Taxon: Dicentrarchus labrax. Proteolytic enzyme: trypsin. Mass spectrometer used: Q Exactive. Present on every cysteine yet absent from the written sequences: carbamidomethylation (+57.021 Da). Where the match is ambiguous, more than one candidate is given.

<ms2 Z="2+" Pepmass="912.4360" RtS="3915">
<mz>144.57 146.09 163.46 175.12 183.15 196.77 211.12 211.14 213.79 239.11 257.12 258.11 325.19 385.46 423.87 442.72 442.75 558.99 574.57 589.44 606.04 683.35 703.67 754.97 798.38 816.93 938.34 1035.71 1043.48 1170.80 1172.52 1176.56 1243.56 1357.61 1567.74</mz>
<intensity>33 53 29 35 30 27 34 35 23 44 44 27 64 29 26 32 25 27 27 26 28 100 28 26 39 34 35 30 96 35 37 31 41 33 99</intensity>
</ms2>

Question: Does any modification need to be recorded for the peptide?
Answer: Yes, the peptide has deamidation on N11.

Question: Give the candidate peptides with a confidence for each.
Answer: QQPLNAEGSTN(deam)TMLYR
Estimated probability: 0.99

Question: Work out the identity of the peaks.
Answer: 175.12 = y1, 183.15 = internal PL-CO, 211.14 = internal PL, 239.11 = b2-H2O, 257.12 = b2, 325.19 = internal PLN, 683.35 = y5, 798.38 = y6, 1043.48 = y9, 1172.52 = y10, 1243.56 = y11, 1357.61 = y12, 1567.74 = y14

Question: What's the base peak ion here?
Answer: The signal at m/z 683.35 corresponds to y5, namely the last 5 residues (TMLYR), charge 1+.